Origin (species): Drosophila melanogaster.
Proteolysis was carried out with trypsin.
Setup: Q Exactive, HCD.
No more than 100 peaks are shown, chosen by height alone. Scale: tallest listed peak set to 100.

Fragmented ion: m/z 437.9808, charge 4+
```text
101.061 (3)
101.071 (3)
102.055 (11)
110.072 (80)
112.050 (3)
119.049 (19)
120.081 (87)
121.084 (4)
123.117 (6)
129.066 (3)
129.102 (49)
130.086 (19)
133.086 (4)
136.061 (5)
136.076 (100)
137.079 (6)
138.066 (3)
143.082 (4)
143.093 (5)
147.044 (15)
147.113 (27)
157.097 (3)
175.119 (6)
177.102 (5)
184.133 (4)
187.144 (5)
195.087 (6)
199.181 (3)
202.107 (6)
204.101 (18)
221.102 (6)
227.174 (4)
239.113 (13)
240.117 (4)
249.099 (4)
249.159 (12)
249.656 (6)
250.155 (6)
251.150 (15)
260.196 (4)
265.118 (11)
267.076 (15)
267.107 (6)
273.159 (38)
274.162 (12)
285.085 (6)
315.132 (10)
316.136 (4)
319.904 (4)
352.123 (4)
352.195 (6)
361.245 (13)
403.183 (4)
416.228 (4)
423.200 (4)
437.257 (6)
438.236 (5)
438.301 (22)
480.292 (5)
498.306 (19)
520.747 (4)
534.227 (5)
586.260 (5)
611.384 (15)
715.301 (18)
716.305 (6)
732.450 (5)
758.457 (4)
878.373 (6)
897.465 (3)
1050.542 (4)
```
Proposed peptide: LYEHGVEYFLHTIK (0.99)
Calculated mass: 1747.8934 Da
Precursor error: +0.4 ppm
Intensity explained: 61%
Organism: Drosophila melanogaster
Stretches of unproven order: L1-Y8
Ion assignments: immonium E 102.055, immonium H 110.072, immonium F 120.081, immonium F 13C 121.084, y1-H2O 129.102, y1-NH3 130.086, immonium Y 136.076, immonium Y 13C 137.079, y1 147.113, int GV 157.097, int HG 195.087, int HT-H2O 221.102, int HT 239.113, int HT 13C 240.117, int EH-H2O 249.099, a2 249.159, y4++ 249.656, int LH 251.150, y2 260.196, int EH 267.107, int LHT 352.195, y3 361.245, int EHGV 423.200, y4-H2O 480.292, y4 498.306, y5 611.384, y6 758.457